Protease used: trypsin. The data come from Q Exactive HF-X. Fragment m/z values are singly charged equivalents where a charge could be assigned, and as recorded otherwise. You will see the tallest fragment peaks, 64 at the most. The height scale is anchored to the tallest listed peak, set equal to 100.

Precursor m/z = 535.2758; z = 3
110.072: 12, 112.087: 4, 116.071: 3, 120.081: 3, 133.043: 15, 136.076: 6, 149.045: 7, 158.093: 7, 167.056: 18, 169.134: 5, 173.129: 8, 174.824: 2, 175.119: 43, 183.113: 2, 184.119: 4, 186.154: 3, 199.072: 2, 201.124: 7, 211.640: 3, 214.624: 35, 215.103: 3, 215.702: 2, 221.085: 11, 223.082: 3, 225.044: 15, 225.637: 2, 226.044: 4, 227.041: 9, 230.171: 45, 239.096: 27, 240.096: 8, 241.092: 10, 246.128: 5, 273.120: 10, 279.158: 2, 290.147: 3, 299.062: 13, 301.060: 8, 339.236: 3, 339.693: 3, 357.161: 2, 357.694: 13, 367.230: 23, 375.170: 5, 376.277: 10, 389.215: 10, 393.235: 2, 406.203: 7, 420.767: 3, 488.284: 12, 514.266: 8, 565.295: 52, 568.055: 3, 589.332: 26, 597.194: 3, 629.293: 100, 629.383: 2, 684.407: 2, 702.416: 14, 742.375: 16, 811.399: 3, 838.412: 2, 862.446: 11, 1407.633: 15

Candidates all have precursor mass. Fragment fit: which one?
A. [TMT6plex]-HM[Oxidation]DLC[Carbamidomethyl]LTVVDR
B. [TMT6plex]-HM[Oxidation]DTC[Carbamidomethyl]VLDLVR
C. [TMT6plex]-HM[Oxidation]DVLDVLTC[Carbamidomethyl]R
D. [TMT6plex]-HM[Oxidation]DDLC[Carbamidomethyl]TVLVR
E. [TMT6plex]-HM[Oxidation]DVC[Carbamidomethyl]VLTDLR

Which one? A, [TMT6plex]-HM[Oxidation]DLC[Carbamidomethyl]LTVVDR.

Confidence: confident, 99%
Assigned peaks: 110.072 [imm(H)], 112.087 [imm(R-17)], 133.043 [imm(C(cam))], 158.093 [y1-17], 173.129 [internal-TV-28], 175.119 [y1], 183.113 [internal-TV-18], 184.119 [b1^2+], 201.124 [internal-TV], 215.103 [internal-VD], 230.171 [intact tag], 273.120 [y2-17], 290.147 [y2], 339.236 [a1], 357.161 [internal-C[Carbamidomethyl]LT-18], 367.230 [b1], 375.170 [internal-C[Carbamidomethyl]LT], 389.215 [y3], 488.284 [y4], 514.266 [b2], 565.295 [b3-64], 589.332 [y5], 629.293 [b3], 684.407 [y6-18], 702.416 [y6], 742.375 [b4], 838.412 [b5-64], 862.446 [y7]